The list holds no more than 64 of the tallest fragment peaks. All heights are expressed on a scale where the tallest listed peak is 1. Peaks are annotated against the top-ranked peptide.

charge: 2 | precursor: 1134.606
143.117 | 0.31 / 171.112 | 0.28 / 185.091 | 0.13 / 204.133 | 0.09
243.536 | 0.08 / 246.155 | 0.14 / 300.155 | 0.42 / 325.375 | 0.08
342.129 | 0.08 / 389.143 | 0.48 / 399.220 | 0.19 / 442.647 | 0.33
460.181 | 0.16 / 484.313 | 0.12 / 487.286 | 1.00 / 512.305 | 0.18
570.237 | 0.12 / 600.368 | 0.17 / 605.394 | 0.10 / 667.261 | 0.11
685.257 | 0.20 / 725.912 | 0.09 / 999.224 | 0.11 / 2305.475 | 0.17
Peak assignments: y2 +GK (204.133), y5 +PSV (487.286), y6 +I (600.368), b2 +GL (171.112), b3 +E (300.155), b4 +V (399.220), b5 +L (512.305), a2 (143.117), a5 (484.313), int(PS) (185.091), int(PDE) (342.129), int(PDEID) (570.237)
Proposed sequence: GLEVLIM[+15.9949]PDEIDDIVIPSVGK
How sure: fairly high
Mods: oxidation on M7
Elemental formula: C101H170N22O34S
Calculated monoisotopic mass: 2267.1971 Da
Bond coverage: 7 of 20
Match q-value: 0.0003
Neutral mass: 2267.197 Da
Stretches of unproven order: G1-L2, I6-V15, P17-V19, G20-K21

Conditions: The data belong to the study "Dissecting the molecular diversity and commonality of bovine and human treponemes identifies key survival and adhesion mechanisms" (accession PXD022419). The sample: material: cell pellet. Protein cleavage by trypsin. The experiment used Q Exactive as its mass spectrometer.